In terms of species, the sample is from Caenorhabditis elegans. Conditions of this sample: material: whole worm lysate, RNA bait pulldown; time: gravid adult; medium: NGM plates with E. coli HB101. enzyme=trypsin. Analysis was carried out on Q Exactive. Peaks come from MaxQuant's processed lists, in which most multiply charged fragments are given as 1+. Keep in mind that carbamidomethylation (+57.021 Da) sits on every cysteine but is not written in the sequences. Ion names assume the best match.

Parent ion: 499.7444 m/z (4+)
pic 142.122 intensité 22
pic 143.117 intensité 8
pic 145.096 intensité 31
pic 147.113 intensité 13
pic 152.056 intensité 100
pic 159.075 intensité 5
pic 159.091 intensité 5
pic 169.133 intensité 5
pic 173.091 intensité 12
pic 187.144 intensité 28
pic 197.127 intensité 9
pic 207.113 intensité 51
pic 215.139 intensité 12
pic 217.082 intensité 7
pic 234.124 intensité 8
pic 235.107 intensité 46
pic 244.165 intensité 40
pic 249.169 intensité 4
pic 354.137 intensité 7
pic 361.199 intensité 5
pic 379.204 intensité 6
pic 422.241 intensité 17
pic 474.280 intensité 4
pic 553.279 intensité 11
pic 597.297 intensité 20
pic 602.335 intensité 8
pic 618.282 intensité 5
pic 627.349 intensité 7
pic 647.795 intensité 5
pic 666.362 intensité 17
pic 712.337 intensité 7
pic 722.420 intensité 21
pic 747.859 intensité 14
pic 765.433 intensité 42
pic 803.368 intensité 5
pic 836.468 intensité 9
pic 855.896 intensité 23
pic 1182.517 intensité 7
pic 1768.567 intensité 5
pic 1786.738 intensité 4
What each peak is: y1 +K (147.113) | y2 +P (244.165) | y5 +SEH (597.297) | y11^2 (712.337) | y12^2 +A (747.859) | y14^2 +SE (855.896) | b2 +LT (215.139) | y13-H2O^2 (803.368) | b2-H2O (197.127) | b11-NH3^2 (618.282) | a2 (187.144) | SEH internal (354.137) | W immonium (159.091)
Rank 1: LTASEALQHDWFSEHPK
Certainty: 99%
Mods: none | Chemical formula: C90H130N24O28 | Precursor mass error: -0.1 ppm | Taxon: Caenorhabditis elegans | Stretches of unproven order: L1-T2, S4-E5, L7-F12, S13-H15